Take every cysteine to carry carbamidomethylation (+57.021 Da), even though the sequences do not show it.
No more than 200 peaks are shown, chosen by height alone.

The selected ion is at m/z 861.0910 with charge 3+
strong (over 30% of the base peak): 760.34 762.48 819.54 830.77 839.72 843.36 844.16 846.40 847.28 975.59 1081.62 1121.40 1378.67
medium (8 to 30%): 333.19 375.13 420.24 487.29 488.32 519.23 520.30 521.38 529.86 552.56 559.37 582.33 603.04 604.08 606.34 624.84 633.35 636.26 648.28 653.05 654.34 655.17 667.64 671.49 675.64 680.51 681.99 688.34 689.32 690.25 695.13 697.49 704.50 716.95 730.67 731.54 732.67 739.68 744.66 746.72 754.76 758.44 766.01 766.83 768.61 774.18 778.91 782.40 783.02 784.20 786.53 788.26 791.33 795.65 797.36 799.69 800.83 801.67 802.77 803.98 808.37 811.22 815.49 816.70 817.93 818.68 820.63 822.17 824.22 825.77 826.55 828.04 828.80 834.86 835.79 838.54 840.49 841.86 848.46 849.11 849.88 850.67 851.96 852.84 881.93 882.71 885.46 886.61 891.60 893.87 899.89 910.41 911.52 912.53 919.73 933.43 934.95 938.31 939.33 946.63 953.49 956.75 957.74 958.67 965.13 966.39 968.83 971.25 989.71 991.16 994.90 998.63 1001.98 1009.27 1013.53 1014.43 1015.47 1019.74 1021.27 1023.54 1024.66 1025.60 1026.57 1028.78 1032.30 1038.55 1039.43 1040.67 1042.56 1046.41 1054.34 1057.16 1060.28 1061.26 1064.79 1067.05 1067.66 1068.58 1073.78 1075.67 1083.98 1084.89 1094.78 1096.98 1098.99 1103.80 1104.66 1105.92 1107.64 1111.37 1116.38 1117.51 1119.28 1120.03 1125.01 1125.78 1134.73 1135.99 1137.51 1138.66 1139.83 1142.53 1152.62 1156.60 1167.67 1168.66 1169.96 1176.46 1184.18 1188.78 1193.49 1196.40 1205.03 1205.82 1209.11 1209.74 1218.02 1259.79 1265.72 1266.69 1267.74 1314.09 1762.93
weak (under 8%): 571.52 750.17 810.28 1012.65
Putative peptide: [+43.0058]-TPYVFGHEFSGIVEGVGENVSSVK - 0.60
Precursor neutral mass: 2580.251 Da
Annotation: 333.19 is y3 +SVK, 420.24 is y4 +S, 762.48 is y7 +ENV, 819.54 is y8 +G, 975.59 is y10 +GV, 1104.66 is y11 +E, 1265.72 is b11, 1378.67 is b12 +I, 803.98 is b14++ +VE, 1762.93 is b16 +GV, 1081.62 is b20++, 1168.66 is b22++ +SS, 820.63 is y8 isotope, 1266.69 is b11 isotope

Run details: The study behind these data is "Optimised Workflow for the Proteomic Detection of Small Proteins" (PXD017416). Sample source (organism): Bacillus subtilis subsp. subtilis str. 168. Experimental condition: strain: 168 trp+; material: cells; extract: Lys-C digest; method: LTQ Orbitrap Elite, CID. The method of fragmentation was CID. Fragment masses are of low resolution, good to about 0.5 m/z.